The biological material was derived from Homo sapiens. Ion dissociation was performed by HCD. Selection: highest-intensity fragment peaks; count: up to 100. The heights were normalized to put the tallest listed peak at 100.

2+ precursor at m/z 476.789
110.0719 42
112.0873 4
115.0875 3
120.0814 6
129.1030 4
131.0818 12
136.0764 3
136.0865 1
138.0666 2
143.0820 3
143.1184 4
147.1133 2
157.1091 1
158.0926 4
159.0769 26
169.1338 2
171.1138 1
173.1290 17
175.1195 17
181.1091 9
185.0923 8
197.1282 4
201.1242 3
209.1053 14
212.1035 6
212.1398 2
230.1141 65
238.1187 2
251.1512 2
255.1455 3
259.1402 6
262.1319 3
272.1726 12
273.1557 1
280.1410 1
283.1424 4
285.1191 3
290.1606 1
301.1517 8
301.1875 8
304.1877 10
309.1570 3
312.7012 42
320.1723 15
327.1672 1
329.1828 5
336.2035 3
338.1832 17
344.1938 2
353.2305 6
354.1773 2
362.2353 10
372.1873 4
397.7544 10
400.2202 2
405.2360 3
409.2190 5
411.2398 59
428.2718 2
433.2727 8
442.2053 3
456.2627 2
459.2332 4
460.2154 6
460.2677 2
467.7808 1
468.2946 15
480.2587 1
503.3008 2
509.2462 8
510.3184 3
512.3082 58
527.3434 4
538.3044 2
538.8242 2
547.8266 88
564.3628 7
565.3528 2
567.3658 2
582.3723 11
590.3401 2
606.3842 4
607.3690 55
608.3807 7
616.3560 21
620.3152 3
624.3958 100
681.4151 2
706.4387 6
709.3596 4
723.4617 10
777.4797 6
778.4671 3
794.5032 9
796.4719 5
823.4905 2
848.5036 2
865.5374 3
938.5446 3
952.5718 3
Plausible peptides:
1) SAAVPVRPR (very high)
Mods: none; Chemical formula: C41H73N15O11; Theoretical neutral mass: 951.5614 Da; Order not shown by the fragments: none
Fragment assignments: 112.0873: immonium R-NH3, 115.0875: internal-AA-CO, 131.0818: a2, 143.0820: internal-AA, 143.1184: internal-AV-CO, 157.1091: y1-H2O, 158.0926: y1-NH3, 159.0769: b2, 169.1338: internal-VP-CO, 171.1138: internal-AV, 175.1195: y1, 197.1282: internal-VP, 212.1035: b3-H2O, 230.1141: b3, 255.1455: y2-NH3, 272.1726: y2, 301.1875: a4, 304.1877: y5-NH3^2, 312.7012: y5^2, 329.1828: b4, 353.2305: internal-PVR, 362.2353: y6^2, 397.7544: y7^2, 428.2718: y3, 433.2727: y8^2, 467.7808: precursor-H2O^2, 510.3184: y4-NH3, 527.3434: y4, 607.3690: y5-NH3, 624.3958: y5, 706.4387: y6-NH3, 723.4617: y6, 777.4797: y7-NH3, 794.5032: y7, 865.5374: y8, 952.5718: precursor